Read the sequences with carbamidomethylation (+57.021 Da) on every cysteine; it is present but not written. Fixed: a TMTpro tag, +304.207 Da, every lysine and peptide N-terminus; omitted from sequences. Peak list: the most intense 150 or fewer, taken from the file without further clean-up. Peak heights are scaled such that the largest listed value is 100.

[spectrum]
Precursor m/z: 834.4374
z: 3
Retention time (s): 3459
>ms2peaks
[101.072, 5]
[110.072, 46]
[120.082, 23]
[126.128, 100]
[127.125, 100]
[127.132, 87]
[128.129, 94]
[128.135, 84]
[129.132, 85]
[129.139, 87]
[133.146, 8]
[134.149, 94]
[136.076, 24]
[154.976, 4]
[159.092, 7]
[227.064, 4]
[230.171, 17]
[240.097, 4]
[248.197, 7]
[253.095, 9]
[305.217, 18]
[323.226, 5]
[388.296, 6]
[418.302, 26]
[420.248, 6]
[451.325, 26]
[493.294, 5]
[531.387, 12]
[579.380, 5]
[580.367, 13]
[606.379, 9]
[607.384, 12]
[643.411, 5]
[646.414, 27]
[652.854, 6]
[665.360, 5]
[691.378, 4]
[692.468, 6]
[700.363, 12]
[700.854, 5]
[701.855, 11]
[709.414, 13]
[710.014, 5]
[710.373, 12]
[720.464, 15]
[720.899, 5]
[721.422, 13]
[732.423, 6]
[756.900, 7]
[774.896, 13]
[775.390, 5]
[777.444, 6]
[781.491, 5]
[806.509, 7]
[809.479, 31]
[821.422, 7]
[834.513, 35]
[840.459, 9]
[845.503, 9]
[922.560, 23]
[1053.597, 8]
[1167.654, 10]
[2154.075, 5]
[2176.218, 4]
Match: LLDYLMNHDELMEEK (confidence 99%)
Mods: only the fixed ones; Formula: C98[13C]14H179N21[15N]4O34S2; Bond coverage: 14 of 14; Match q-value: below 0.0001; Protein: Kalirin (Kalrn, A2CG49); Protein positions: 2737-2751; Taxon: Mus musculus; Precursor neutral mass: 2500.290 Da; Order not fixed by the main ion series: none
Annotated peaks:
| m/z | ion |
|---|---|
| 110.072 | H immonium |
| 126.128 | reporter |
| 127.125 | reporter |
| 127.132 | reporter |
| 128.129 | reporter |
| 128.135 | reporter |
| 129.132 | reporter |
| 129.139 | reporter |
| 133.146 | reporter |
| 134.149 | reporter |
| 136.076 | Y immonium |
| 253.095 | int HD |
| 305.217 | cleaved tag |
| 418.302 | b1+ |
| 451.325 | y1+ |
| 531.387 | b2+ |
| 580.367 | y2+ |
| 646.414 | b3+ |
| 652.854 | b8++ |
| 701.855 | b9-NH3++ |
| 709.414 | y3+ |
| 710.373 | b9++ |
| 774.896 | b10++ |
| 809.479 | b4+ |
| 840.459 | y4+ |
| 922.560 | b5+ |
| 1053.597 | b6+ |
| 1167.654 | b7+ |

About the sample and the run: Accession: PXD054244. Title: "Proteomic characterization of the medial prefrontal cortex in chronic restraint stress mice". The sample was obtained from Mus musculus. Conditions of this sample: material: medial prefrontal cortex. Enzymatic digestion was performed using trypsin. Mass spectrometer: Orbitrap Fusion Lumos.